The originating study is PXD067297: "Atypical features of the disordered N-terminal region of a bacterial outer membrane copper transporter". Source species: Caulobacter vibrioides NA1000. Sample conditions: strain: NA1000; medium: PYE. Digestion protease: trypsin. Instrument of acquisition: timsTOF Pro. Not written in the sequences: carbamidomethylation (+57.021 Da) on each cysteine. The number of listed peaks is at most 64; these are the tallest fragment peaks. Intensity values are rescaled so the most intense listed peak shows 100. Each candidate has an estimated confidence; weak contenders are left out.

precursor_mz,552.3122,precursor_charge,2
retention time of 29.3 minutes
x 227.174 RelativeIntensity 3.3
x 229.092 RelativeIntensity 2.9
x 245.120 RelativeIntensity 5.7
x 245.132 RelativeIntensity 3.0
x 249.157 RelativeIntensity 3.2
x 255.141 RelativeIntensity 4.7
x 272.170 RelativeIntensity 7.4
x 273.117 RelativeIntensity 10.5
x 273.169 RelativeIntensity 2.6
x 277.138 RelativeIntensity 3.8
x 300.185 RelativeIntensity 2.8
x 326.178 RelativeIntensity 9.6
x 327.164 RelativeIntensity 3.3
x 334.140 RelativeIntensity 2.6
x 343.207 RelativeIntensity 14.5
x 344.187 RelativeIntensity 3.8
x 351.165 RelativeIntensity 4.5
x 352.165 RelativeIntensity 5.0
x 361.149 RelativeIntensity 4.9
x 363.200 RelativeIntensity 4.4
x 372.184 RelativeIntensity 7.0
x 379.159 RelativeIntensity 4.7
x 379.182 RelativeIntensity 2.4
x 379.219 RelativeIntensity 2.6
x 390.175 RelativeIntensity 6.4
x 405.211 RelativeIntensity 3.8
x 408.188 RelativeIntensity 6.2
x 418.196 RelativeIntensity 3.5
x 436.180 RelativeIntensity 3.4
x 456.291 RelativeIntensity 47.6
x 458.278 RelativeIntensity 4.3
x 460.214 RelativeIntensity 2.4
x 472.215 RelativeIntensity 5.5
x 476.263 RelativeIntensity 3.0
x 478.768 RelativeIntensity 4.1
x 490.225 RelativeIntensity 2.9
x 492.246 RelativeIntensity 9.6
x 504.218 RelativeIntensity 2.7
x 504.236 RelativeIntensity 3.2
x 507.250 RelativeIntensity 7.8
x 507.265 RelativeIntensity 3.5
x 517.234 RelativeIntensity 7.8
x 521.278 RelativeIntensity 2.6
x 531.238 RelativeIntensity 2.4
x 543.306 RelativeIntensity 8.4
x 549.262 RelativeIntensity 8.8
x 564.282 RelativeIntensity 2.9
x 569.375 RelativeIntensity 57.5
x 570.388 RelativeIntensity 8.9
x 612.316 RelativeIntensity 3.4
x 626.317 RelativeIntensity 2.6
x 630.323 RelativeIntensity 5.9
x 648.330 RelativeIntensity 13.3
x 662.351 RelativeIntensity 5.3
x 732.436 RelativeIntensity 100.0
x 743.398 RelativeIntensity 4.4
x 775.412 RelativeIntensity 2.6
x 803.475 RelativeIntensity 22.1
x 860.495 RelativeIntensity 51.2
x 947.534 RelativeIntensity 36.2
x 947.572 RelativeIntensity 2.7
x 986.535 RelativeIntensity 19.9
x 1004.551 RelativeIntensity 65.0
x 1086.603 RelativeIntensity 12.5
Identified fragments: y2 +PR (272.17), y3 +A (343.21), y4 +I (456.29), y5 +L (569.38), y6 +Y (732.44), y7 +A (803.48), y8 +G (860.50), y9 +S (947.53), y10 +G (1004.55), b5 (372.18), b7 +YL (648.33), y2-NH3 (255.14), y3-NH3 (326.18), y10-H2O (986.54), b6-H2O (517.23), b7-H2O (630.32), b8-H2O (743.40), precursor-H2O^2+ (543.31), internal-LI (227.17), internal-GSGA (273.12), internal-SGAY (379.16), internal-GAYL (405.21)
Best hit: VGSGAYLIAPR
Confidence: near certain
Modified residues: none | Share of listed intensity explained: 74% | Cleavages seen: 9 of 10 | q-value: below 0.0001 | Species: Caulobacter vibrioides | Neutral mass: 1102.610 Da | Specificity: one end was not made by the enzyme | Residues the ladder does not order: P10-R11